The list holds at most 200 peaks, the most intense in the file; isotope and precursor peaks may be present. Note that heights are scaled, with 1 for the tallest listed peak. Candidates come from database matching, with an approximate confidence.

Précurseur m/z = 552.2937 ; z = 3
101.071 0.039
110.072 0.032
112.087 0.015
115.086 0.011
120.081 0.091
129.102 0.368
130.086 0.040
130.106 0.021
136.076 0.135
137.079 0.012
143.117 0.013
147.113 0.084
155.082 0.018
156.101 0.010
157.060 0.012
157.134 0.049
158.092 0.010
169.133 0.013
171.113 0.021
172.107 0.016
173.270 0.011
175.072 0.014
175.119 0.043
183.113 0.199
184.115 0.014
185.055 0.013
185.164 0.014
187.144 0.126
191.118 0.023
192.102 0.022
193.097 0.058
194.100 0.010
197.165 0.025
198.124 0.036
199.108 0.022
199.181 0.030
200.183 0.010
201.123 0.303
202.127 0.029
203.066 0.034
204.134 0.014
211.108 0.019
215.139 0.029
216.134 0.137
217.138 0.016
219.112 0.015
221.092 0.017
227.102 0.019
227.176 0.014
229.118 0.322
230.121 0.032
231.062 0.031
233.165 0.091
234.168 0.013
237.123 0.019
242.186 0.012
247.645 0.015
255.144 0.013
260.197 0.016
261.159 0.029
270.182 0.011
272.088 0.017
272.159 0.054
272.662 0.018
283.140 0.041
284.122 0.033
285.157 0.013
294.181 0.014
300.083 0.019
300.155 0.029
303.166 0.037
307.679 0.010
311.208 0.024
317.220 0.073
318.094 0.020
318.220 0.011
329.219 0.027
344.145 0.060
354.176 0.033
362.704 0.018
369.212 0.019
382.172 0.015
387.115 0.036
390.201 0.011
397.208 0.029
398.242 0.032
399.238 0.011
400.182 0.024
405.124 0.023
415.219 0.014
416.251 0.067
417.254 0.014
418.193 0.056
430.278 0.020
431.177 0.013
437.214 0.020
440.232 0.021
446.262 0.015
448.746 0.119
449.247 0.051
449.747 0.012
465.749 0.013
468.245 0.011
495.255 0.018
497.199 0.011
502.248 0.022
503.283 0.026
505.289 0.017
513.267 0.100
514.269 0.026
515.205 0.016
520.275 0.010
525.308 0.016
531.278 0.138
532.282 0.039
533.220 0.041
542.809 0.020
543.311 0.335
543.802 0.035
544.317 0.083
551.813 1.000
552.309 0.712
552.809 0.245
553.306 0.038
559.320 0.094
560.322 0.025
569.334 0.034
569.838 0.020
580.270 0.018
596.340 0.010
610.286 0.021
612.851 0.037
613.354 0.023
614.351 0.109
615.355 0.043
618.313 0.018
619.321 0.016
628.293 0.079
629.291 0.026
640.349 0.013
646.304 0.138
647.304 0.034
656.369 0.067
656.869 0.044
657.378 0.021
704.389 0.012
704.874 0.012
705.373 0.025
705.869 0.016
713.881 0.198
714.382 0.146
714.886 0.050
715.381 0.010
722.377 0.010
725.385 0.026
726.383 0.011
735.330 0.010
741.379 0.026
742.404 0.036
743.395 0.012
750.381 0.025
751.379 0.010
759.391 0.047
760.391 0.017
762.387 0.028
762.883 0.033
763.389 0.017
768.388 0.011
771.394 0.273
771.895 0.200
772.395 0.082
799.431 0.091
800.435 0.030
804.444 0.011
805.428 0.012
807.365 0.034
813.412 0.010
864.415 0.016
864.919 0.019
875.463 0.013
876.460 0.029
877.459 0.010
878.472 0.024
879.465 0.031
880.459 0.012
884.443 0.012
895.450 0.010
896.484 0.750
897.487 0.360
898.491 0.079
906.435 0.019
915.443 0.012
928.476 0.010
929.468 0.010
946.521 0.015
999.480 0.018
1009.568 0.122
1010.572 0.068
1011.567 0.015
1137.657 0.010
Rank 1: LDDSSKLPGQAPEGLK
Conf.: confident
Also possible: none in contention
Precursor mass error: +1.2 ppm | Share of listed intensity explained: 59% | Bond coverage: 15 of 15 | Observed mass: 1653.859 Da | Order taken from the database: none
Labelled peaks:
mz,ion
147.113,y1
260.197,y2
317.220,y3
446.262,y4
543.311,y5
272.159,y5(2+)
614.351,y6
307.679,y6(2+)
742.404,y7
799.431,y8
896.484,y9
448.746,y9(2+)
1009.568,y10
505.289,y10(2+)
1137.657,y11
569.334,y11(2+)
612.851,y12(2+)
656.369,y13(2+)
713.881,y14(2+)
771.394,y15(2+)
229.118,b2
344.145,b3
431.177,b4
646.304,b6
759.391,b7
129.102,y1-H2O
130.086,y1-NH3
242.186,y2-H2O
525.308,y5-H2O
596.340,y6-H2O
725.385,y7-NH3
362.704,y7-H2O(2+)
878.472,y9-H2O
879.465,y9-NH3
440.232,y9-NH3(2+)
704.874,y14-H2O(2+)
705.373,y14-NH3(2+)
762.387,y15-H2O(2+)
762.883,y15-NH3(2+)
211.108,b2-H2O
628.293,b6-H2O
741.379,b7-H2O
895.450,b9-H2O
201.123,a2
618.313,a6
143.117,internal GL-CO
155.082,internal PG
157.060,internal SS-H2O
171.113,internal GL
175.072,internal SS
185.055,internal DS-H2O
198.124,internal SK-H2O
199.108,internal PE-CO
203.066,internal DS
216.134,internal SK
227.102,internal PE
231.062,internal DD
283.140,internal PGQ
284.122,internal PEG
285.157,internal SSK-H2O
300.083,internal DDS-H2O
300.155,internal EGL
303.166,internal SSK
311.208,internal SKL-H2O
318.094,internal DDS
329.219,internal SKL
354.176,internal PGQA
397.208,internal PEGL
405.124,internal DDSS
416.251,internal SSKL
418.193,internal DSSK
580.270,internal PGQAPE
101.071,Q immonium
130.106,y1-H2O M+1
202.127,a2 M+1
217.138,internal SK M+1
230.121,b2 M+1
272.662,y5(2+) M+1
318.220,y3 M+1
417.254,internal SSKL M+1
449.247,y9(2+) M+1
449.747,y9(2+) M+2
544.317,y5 M+1
569.838,y11(2+) M+1
613.354,y12(2+) M+1
615.355,y6 M+1
647.304,b6 M+1
656.869,y13(2+) M+1
705.869,y14-NH3(2+) M+1
714.382,y14(2+) M+1
714.886,y14(2+) M+2
715.381,y14(2+) M+3
726.383,y7-NH3 M+1
760.391,b7 M+1
763.389,y15-NH3(2+) M+1
771.895,y15(2+) M+1
772.395,y15(2+) M+2
800.435,y8 M+1
897.487,y9 M+1
898.491,y9 M+2
1010.572,y10 M+1
1011.567,y10 M+2

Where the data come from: Organism: Homo sapiens. Protein cleavage by trypsin. Fragmented using HCD.